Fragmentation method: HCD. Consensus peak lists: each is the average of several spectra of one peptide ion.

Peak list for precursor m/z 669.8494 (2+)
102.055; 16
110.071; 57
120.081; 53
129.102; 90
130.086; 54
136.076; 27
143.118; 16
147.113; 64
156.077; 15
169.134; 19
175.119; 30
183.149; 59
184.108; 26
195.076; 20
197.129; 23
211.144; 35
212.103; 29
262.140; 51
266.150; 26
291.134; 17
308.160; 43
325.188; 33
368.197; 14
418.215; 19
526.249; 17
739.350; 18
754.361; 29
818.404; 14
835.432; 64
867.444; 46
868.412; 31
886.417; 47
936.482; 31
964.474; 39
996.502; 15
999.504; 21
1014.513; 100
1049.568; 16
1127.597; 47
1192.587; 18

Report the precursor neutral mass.
(m/z − 1.00728) × 2 = 1337.684 Da.

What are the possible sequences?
{"NPLFLLDEIDK with a sodium ion in place of a proton (+21.982 Da) (unlocalised)": "almost certain"}

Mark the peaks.
1014.513 (y8); 129.102 (y1-18); 147.113 (y1); 183.149 (internal PL-28); 130.086 (y1-17); 120.081 (imm. F); 262.140 (y2); 1127.597 (y9); 867.444 (y7); 308.160 (b3-17); 964.474 (b8); 211.144 (internal PL); 325.188 (b3); 936.482 (a8); 212.103 (b2); 754.361 (y6); 184.108 (a2); 195.076 (b2-17); 1192.587 (b10); 526.249 (y4); 996.502 (y8-18)

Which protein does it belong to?
Lon protease (lon, P0A9M0), residues 417 to 427.

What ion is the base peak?
m/z 1014.513 corresponds to y8, i.e. the last 8 residues (FLLDEIDK), charge 1+.